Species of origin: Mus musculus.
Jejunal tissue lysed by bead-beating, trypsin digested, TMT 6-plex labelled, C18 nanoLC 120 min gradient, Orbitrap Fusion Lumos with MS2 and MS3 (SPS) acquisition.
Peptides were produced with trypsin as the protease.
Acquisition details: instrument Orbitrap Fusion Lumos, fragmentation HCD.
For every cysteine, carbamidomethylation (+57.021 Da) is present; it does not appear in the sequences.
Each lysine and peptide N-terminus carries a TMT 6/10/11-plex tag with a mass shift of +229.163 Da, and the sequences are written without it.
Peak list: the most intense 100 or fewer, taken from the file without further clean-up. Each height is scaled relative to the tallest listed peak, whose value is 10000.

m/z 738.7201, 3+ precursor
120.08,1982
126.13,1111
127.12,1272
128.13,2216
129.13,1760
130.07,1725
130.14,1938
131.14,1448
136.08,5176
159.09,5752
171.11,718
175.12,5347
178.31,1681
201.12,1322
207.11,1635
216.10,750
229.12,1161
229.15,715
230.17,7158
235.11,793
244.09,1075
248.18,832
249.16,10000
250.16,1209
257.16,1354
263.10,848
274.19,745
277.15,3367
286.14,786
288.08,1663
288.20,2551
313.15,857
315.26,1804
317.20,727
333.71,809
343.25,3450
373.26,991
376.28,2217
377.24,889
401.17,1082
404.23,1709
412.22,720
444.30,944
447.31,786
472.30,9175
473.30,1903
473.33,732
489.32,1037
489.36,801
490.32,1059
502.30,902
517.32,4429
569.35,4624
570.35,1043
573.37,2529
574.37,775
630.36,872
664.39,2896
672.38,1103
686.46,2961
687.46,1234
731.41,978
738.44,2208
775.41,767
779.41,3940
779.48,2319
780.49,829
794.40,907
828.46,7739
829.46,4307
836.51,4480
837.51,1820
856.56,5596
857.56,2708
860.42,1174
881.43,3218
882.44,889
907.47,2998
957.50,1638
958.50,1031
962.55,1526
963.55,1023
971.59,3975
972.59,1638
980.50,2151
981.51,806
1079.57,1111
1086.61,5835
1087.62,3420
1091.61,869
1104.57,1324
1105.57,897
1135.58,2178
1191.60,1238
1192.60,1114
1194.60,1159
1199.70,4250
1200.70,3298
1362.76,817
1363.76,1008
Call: SSIFDQLDVVSYEEVVR
Match confidence: 99%
Theoretical neutral mass: 2213.1419 Da; Mass error: -1.5 ppm; Intensity explained: 30%; From protein: 55 kDa erythrocyte membrane protein (Mpp1, P70290); Species: Mus musculus; Specificity: one end was not made by the enzyme
Fragment annotation: 120.08: F immonium; 126.13: reporter; 127.12: reporter; 128.13: reporter; 129.13: reporter; 130.14: reporter; 131.14: reporter; 136.08: Y immonium; 175.12: y1; 230.17: tag ion; 257.16: y2-NH3; 274.19: y2; 317.20: b1; 373.26: y3; 404.23: b2; 489.32: a3; 502.30: y4; 517.32: b3; 664.39: b4; 779.41: b5; 794.40: y6; 881.43: y7; 882.44: y7+i; 907.47: b6; 980.50: y8; 981.51: y8+i; 1079.57: y9; 1135.58: b8; 1194.60: y10